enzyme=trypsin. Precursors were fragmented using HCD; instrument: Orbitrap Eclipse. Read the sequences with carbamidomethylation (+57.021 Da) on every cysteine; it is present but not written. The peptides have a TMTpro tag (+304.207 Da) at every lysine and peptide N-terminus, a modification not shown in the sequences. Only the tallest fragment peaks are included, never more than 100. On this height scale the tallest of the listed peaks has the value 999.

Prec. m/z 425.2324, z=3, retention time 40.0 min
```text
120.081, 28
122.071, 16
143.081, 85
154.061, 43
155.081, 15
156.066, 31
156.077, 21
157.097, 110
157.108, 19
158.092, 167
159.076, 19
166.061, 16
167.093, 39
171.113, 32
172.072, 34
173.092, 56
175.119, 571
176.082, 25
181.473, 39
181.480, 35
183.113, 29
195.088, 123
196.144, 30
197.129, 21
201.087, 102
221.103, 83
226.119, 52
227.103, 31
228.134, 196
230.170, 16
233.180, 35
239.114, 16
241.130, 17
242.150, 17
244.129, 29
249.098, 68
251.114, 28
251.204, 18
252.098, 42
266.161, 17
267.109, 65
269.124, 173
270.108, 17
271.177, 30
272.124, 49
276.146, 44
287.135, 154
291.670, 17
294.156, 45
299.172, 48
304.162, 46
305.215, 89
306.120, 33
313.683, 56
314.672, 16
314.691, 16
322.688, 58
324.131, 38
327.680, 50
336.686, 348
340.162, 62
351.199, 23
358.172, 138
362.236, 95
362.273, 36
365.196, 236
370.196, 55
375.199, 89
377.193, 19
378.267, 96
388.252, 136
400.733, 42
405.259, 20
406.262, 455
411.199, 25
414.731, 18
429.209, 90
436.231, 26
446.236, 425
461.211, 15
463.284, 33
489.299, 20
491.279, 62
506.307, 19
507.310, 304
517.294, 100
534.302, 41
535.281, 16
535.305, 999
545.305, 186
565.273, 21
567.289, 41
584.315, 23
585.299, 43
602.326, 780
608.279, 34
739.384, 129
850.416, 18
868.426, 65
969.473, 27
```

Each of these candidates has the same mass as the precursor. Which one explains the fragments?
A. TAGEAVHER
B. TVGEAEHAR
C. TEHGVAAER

Selected: C, TEHGVAAER.

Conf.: 0.99
Assignments:
m/z 143.081: int(AA)
m/z 157.097: int(GV)
m/z 157.108: y1-H2O
m/z 158.092: y1-NH3
m/z 167.093: int(HG-CO)
m/z 171.113: int(VA)
m/z 173.092: int(AE-CO)
m/z 175.119: y1
m/z 195.088: int(HG)
m/z 201.087: int(AE)
m/z 228.134: int(GVA)
m/z 239.114: int(EH-CO)
m/z 242.150: int(VAA)
m/z 249.098: int(EH-H2O)
m/z 267.109: int(EH)
m/z 272.124: int(AAE)
m/z 287.135: y2-NH3
m/z 294.156: int(HGV)
m/z 299.172: int(GVAA)
m/z 304.162: y2
m/z 305.215: tag ion
m/z 306.120: int(EHG-H2O)
m/z 324.131: int(EHG)
m/z 327.680: b3-H2O^2+
m/z 336.686: b3^2+
m/z 358.172: y3-NH3
m/z 365.196: b4^2+
m/z 370.196: y7^2+
m/z 375.199: y3
m/z 378.267: a1
m/z 406.262: b1
m/z 414.731: b5^2+
m/z 429.209: y4-NH3
m/z 446.236: y4
m/z 507.310: a2
m/z 517.294: b2-H2O
m/z 535.305: b2
m/z 545.305: y5
m/z 584.315: y6-H2O
m/z 585.299: y6-NH3
m/z 602.326: y6
m/z 739.384: y7
m/z 850.416: y8-H2O
m/z 868.426: y8